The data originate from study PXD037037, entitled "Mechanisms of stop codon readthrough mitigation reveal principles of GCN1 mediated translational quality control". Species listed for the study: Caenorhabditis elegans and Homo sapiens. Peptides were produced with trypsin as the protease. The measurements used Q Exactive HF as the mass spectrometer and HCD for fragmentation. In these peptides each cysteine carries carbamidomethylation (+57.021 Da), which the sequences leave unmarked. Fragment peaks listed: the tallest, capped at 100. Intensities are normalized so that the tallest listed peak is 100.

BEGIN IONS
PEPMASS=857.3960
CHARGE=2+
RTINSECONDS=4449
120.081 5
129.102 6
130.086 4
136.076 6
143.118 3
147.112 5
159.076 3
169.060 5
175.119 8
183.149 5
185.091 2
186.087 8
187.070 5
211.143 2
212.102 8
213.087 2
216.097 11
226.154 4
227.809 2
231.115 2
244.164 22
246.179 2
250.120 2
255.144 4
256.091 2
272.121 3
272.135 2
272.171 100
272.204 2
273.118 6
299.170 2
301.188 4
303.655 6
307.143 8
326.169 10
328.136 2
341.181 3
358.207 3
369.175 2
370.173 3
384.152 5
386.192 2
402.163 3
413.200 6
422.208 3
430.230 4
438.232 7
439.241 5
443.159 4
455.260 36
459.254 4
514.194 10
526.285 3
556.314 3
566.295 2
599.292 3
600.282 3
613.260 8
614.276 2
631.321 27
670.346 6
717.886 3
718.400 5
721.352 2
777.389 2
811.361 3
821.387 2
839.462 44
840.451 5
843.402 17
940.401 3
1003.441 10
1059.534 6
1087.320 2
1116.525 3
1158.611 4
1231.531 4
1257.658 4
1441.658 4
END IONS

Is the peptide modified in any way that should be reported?
None to report.

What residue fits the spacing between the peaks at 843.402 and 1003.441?
The distance between the peaks is 160.039, which fits the residue mass of cysteine (C) with carbamidomethylation, 160.031.

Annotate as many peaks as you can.
147.11	y1+ +K
307.14	y2+ +C
631.32	y5+ +PNL
843.40	y7+ +PD
422.21	y7++
1003.44	y8+ +C
1116.53	y9+ +L
1231.53	y10+ +D
1441.66	y12+ +PL
721.35	y12++
186.09	b2+ +GQ
273.12	b3+ +S
370.17	b4+ +P
129.10	y1-H2O+
130.09	y1-NH3+
413.20	y7-H2O++
169.06	b2-NH3+
256.09	b3-NH3+
326.17	internal PLD

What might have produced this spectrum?
GQSPLDLCPDPNLCK [0.99]

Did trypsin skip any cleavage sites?
There are none.